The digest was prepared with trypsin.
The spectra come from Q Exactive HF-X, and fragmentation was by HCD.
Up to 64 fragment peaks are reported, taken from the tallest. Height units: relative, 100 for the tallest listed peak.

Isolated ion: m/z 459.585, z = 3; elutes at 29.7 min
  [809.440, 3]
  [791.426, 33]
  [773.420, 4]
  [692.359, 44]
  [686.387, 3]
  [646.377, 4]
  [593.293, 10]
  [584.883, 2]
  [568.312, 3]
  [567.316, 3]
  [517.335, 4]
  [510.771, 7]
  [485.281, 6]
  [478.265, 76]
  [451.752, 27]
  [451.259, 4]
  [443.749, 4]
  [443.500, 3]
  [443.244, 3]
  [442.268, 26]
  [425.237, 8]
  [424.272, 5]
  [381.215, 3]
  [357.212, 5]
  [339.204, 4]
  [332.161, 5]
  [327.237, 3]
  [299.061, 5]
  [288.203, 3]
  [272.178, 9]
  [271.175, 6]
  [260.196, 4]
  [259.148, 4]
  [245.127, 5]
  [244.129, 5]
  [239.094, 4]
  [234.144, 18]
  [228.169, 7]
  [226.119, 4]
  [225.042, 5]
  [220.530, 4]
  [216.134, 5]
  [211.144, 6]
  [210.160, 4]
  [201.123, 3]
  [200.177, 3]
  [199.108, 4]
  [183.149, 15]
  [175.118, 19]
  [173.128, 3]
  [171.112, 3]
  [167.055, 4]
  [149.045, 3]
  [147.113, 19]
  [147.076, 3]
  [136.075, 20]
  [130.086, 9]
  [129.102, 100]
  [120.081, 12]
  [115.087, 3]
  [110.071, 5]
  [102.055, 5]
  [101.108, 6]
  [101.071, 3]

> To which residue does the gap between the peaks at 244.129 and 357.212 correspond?
A difference of 113.083 is observed; it matches leucine or isoleucine (L/I), residue mass 113.084.

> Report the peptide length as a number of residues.
Length: 11 residues.

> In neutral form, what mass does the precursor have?
1375.733 Da; that is (m/z − 1.00728) times 3.

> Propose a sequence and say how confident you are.
DKLPNYEEKIK (confidence 99%)

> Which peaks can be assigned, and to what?
101.108 = immonium K; 102.055 = immonium E; 129.102 = y1-H2O; 130.086 = y1-NH3; 136.075 = immonium Y; 147.113 = y1; 216.134 = a2; 226.119 = b2-H2O; 244.129 = b2; 260.196 = y2; 339.204 = b3-H2O; 357.212 = b3; 510.771 = y8²⁺; 517.335 = y4; 567.316 = y9²⁺; 568.312 = b5; 646.377 = y5; 791.426 = y6-H2O; 809.440 = y6
Probable co-eluting peptide: KVVDPFSK (2+, m/z 460.27): 228.169 = b2; 234.144 = y2; 327.237 = b3; 381.215 = y3; 442.268 = b4; 478.265 = y4; 593.293 = y5; 686.387 = b6; 692.359 = y6; 773.420 = b7